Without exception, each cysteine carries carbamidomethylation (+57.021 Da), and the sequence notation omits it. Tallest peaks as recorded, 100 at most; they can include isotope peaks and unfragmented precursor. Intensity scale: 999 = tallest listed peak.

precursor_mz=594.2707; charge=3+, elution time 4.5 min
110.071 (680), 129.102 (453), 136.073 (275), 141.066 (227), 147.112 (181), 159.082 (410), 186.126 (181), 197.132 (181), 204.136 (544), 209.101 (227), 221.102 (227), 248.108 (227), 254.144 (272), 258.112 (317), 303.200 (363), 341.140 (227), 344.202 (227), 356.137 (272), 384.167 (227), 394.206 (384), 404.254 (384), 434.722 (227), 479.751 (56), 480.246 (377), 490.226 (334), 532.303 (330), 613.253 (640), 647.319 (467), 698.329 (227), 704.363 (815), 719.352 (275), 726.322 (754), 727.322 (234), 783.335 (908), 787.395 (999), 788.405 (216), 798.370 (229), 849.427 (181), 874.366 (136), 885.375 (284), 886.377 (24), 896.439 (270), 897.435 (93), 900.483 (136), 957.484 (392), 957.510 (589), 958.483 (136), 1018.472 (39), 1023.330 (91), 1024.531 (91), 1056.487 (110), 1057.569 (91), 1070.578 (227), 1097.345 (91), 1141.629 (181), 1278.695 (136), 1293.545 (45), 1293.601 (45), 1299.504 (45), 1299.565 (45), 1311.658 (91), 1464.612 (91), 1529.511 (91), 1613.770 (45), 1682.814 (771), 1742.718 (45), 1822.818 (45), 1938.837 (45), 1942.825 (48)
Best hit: DAAM[Oxidation]HALGLT[Phospho]GDQTVGK
Assignment confidence: 99%
Modifications: oxidation on M4 and phosphorylation on T10; Calculated monoisotopic mass: 1779.7863 Da; Precursor error: +2.2 ppm; Matched intensity: 61%; Neutral mass: 1779.790 Da; Residues whose order the peaks leave open: D1-A3, M4-A6, G11-D12
Fragment assignments: 110.071 imm(H); 129.102 y1-H2O; 147.112 y1; 186.126 y2-H2O; 204.136 y2; 258.112 b3; 303.200 y3; 356.137 internal-AM[Oxidation]H; 394.206 y8-H3PO4 2+; 404.254 y4; 532.303 y5; 613.253 b6; 698.329 a7; 704.363 y7; 719.352 b8-CH4SO; 726.322 b7; 727.322 b7 13C; 783.335 b8; 787.395 y8-H3PO4; 788.405 y8-H3PO4 13C; 885.375 y8; 886.377 y8 13C; 896.439 b9; 897.435 b9 13C; 900.483 y9-H3PO4; 957.510 y10-H3PO4; 1070.578 y11-H3PO4; 1141.629 y12-H3PO4; 1278.695 y13-H3PO4

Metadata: The sample: organism: Hordeum vulgare; strain: Golden Promise; material: embryo; extract: phosphopeptide enrichment (HAMMOC, titania). The proteins underwent trypsin digestion. Acquisition was done on TripleTOF 5600.